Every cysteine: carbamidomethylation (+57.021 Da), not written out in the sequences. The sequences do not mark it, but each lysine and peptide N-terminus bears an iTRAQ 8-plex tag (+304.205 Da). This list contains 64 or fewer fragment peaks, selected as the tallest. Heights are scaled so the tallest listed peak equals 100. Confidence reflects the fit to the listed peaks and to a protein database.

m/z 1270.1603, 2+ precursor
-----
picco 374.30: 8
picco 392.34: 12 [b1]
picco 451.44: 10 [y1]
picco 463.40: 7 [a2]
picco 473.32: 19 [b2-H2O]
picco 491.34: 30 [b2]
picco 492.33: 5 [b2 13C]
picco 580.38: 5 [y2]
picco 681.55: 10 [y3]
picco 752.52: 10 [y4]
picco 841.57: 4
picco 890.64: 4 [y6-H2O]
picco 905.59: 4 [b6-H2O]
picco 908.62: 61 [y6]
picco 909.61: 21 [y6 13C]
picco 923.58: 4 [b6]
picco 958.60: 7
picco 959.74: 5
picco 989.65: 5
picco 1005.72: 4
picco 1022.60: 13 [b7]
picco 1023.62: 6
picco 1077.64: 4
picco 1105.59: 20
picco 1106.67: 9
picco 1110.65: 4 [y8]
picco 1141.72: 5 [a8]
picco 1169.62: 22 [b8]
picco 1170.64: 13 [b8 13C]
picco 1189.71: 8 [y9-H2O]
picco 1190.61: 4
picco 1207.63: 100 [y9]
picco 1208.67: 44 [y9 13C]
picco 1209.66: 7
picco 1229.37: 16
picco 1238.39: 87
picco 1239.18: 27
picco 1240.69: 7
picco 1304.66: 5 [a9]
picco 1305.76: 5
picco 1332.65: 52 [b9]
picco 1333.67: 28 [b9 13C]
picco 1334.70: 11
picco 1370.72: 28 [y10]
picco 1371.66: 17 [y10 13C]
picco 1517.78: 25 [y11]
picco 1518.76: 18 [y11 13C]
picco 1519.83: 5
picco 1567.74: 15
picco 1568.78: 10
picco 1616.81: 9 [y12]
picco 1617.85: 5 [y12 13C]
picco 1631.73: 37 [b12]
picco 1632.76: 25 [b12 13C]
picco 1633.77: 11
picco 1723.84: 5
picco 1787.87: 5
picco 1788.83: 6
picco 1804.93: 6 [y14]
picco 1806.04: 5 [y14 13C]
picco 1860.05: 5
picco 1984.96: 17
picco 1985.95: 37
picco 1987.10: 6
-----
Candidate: SVPM[+15.9949]STVFYPSDGVATEK
Confidence: 99%
Modified residues: oxidation on M4; Calculated mass: 2538.3137 Da; Bonds covered: 13 of 17; Protein: Transketolase (Tkt, P50137)

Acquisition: Sample from Rattus rattus. The sample: material: INS-1E insulinoma cells; strain: INS-1E. Proteins were proteolysed with trypsin. The spectra come from LTQ Orbitrap Velos, and fragmentation was by CID. Fragments were measured at unit resolution, so match them within 0.5 m/z.